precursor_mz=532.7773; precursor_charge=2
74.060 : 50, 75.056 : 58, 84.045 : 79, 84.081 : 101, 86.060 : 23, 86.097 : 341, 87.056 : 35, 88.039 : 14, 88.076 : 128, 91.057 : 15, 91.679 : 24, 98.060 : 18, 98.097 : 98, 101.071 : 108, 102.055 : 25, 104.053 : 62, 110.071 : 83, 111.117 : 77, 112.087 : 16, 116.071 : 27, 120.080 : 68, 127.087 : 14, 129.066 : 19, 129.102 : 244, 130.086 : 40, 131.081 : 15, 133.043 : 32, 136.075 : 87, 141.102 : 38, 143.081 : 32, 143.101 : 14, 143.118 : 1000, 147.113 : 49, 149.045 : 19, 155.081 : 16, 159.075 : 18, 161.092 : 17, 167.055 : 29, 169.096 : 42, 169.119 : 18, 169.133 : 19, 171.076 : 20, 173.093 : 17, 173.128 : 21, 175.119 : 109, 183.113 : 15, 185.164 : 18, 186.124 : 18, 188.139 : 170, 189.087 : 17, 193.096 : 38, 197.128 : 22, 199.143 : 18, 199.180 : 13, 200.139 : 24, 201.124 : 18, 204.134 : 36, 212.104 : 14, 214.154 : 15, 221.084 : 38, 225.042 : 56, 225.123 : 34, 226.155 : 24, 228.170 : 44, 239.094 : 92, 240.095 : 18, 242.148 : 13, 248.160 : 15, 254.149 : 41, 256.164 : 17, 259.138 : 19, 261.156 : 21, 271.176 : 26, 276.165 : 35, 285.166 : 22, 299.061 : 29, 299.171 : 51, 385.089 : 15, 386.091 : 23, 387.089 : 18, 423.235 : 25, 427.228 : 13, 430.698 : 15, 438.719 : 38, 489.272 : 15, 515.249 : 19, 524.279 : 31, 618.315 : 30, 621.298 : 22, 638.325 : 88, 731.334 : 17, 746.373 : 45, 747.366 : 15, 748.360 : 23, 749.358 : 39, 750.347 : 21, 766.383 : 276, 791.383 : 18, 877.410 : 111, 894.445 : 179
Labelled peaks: 74.060 = imm(T), 84.045 = imm(Q-NH3), 86.097 = imm(L/I), 87.056 = imm(N), 101.071 = imm(Q), 112.087 = imm(R-NH3), 120.080 = imm(F), 143.118 = a1, 175.119 = y1, 259.138 = y2-NH3, 271.176 = a2, 276.165 = y2, 299.171 = b2, 423.235 = y3, 427.228 = b3, 438.719 = y7-H2O²⁺, 524.279 = y4, 621.298 = y5-NH3, 638.325 = y5, 749.358 = y6-NH3, 766.383 = y6, 877.410 = y7-NH3, 894.445 = y7
Sequence: [+57.0215]-IQQNTFTR - good, 90%
Calculated mass: 1063.5411 Da | Precursor error: -0.9 ppm | Intensity explained: 50% | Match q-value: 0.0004 | Neutral mass: 1063.540 Da | Residues whose order the peaks leave open: none

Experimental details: Recorded for this sample: material: lung. Enzymatic digestion was performed using trypsin. Note that fragmentation was by HCD.